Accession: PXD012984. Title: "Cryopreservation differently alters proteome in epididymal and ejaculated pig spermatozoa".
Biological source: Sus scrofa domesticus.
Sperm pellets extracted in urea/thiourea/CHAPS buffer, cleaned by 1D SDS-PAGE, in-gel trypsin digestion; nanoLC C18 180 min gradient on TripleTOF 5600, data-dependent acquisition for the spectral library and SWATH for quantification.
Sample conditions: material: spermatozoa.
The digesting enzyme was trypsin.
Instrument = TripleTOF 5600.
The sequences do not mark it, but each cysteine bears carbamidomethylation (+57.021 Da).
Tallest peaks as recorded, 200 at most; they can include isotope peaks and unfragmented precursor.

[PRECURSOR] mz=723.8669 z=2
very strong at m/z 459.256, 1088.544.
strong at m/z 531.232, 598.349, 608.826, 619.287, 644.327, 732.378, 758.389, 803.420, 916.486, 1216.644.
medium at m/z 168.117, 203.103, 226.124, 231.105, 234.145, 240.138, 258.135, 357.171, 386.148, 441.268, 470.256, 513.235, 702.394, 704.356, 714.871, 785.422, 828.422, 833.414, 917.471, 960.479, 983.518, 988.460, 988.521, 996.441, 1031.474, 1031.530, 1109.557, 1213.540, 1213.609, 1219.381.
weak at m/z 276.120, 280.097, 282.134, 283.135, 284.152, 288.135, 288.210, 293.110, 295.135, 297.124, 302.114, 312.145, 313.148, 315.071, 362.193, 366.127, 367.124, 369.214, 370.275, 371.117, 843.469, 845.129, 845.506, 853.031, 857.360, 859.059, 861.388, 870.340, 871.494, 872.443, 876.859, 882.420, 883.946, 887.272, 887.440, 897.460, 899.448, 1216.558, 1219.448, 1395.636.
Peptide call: TEKGDLALCPQSK
How sure: 99%
Modifications: only the fixed ones | Molecular formula: C60H103N17O22S | Theoretical neutral mass: 1445.7184 Da | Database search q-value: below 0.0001 | Measured neutral mass: 1445.719 Da | Residues whose order the peaks leave open: T1-E2, P10-Q11, S12-K13
Explained peaks:
* 203.103 = a2
* 234.145 = y2
* 386.148 = internal CPQ
* 459.256 = y4
* 513.235 = b5-H2O
* 531.232 = b5
* 608.826 = y11 2+
* 619.287 = y5
* 644.327 = b6
* 714.871 = prec-H2O 2+
* 732.378 = y6
* 803.420 = y7
* 899.448 = y8-NH3
* 916.486 = y8
* 960.479 = a9
* 988.460 = b9
* 1031.530 = y9
* 1088.544 = y10
* 1213.609 = b11
* 1216.644 = y11